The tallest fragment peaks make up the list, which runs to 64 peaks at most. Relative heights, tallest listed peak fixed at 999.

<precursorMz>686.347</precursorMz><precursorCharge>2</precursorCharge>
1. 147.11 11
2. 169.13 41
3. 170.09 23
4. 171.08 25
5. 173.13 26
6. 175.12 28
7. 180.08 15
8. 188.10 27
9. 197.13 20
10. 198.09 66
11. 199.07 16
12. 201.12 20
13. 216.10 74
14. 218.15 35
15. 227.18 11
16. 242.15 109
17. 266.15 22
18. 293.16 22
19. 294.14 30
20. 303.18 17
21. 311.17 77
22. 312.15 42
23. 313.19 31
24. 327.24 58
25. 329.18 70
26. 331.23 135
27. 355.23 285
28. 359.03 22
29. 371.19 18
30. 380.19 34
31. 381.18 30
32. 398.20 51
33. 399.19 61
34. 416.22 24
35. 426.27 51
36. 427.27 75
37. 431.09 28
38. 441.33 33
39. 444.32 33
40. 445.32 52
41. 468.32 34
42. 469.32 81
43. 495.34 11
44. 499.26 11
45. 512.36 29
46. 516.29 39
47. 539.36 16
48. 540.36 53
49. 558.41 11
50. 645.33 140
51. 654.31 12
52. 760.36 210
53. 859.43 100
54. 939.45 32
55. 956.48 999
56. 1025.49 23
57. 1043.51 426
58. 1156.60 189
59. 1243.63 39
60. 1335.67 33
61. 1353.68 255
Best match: QSLSPVDENVQR
Assignment confidence: 0.99
Modified residues: none; Monoisotopic mass: 1370.6790 Da; Backbone bonds with an ion: 10 of 11; Protein's organism: Trichoplusia ni; Observed mass: 1370.679 Da
Ion assignments: 956.48 y8 | 1043.51 y9 | 760.36 y6 | 1156.60 y10 | 645.33 y5 | 859.43 y7 | 311.17 b3-H2O | 216.10 b2 | 329.18 b3 | 198.09 b2-H2O | 399.19 b4-NH3 | 398.20 b4-H2O | 312.15 b3-NH3 | 169.13 internal PV-CO | 516.29 y4 | 1243.63 y11 | 939.45 y8-NH3 | 175.12 y1 | 188.10 a2 | 173.13 internal SL-CO | 416.22 b4 | 197.13 internal PV | 201.12 internal SL | 303.18 y2 | 199.07 b2-NH3 | 654.31 internal PVDENV | 499.26 y4-NH3

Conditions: Organisms in this study: Spodoptera frugiperda and Trichoplusia ni. Recorded for this sample: strain: High Five; material: cells; extract: tryptic peptides, high pH reversed-phase prefractionated; method: MaxQuant Andromeda peak list, HCD FTMS. The proteins underwent trypsin digestion. Multiply charged fragments may be listed at their singly charged m/z, since the data were charge-deconvoluted.